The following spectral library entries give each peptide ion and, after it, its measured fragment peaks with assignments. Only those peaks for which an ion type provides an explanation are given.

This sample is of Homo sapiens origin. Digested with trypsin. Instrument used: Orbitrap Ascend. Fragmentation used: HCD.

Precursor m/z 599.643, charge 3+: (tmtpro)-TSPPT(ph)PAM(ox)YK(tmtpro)
169.097 9 internal PA
305.214 14 whole tag
406.262 20 b1
433.258 11 y5-CH4SO++
451.320 65 y1
465.257 16 y5++
475.283 34 b2-H2O
493.294 100 b2
566.983 8 precursor-H3PO4+++
567.317 12 precursor-H3PO4+++ 13C
590.349 11 b3
614.383 69 y2
697.421 30 y3-CH4SO
761.418 33 y3
768.454 30 y4-CH4SO
770.436 69 b5-H3PO4
832.457 11 y4
ID confidence: 99%

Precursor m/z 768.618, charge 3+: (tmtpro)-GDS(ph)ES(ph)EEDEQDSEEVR
175.119 44 y1
199.071 30 internal SE-H2O
217.083 12 internal SE
244.092 12 internal QD
274.186 47 y2
362.237 19 b1
403.229 30 y3
477.264 27 b2
532.272 14 y4
546.287 15 b3-H3PO4
619.303 62 y5
675.328 37 b4-H3PO4
734.330 100 y6
842.326 17 b5-H3PO4
845.364 41 y7-NH3
862.391 72 y7
971.365 19 b6-H3PO4
973.420 22 y8-H2O
991.427 47 y8
1100.415 11 b7-H3PO4
1106.457 78 y9
1235.502 17 y10
ID confidence: 99%

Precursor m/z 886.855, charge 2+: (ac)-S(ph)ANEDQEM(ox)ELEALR
175.119 44 y1
183.077 45 b2-H3PO4
244.093 19 internal NE
297.119 100 b3-H3PO4
359.241 50 y3
426.161 43 b4-H3PO4
488.283 39 y4
541.187 32 b5-H3PO4
601.366 37 y5
730.412 28 y6
798.282 22 b7-H3PO4
813.448 37 y7-CH4SO
942.487 54 y8-CH4SO
1006.488 52 y8
1134.535 21 y9
1185.577 70 y10-CH4SO
1249.567 43 y10
1314.621 31 y11-CH4SO
1378.623 26 y11
ID confidence: 99%